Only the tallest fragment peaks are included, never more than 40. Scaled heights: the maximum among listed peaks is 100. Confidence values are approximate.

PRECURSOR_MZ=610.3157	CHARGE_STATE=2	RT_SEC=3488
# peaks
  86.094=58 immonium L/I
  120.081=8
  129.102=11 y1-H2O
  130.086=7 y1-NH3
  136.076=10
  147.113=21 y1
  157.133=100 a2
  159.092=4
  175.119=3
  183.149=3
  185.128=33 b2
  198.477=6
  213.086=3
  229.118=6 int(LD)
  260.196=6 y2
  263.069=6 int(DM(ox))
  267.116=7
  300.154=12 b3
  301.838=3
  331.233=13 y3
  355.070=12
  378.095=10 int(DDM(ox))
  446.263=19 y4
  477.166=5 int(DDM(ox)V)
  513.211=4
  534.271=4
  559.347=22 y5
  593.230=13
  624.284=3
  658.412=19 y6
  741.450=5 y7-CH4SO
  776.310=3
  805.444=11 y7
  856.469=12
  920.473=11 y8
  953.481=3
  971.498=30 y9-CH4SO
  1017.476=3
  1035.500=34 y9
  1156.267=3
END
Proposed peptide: ALDDM(ox)VIDAIK
Estimated probability: 0.99
Modified residues: oxidation on M5; Matched intensity: 81%; Organism: Sordaria macrospora; Order not shown by the fragments: A1-L2

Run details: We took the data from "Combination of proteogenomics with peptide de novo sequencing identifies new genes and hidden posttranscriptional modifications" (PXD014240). Biological source: Sordaria macrospora. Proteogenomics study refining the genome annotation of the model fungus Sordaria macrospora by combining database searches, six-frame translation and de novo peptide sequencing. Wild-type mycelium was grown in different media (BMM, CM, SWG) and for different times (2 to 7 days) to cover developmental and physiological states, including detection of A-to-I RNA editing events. The proteins were cleaved with trypsin.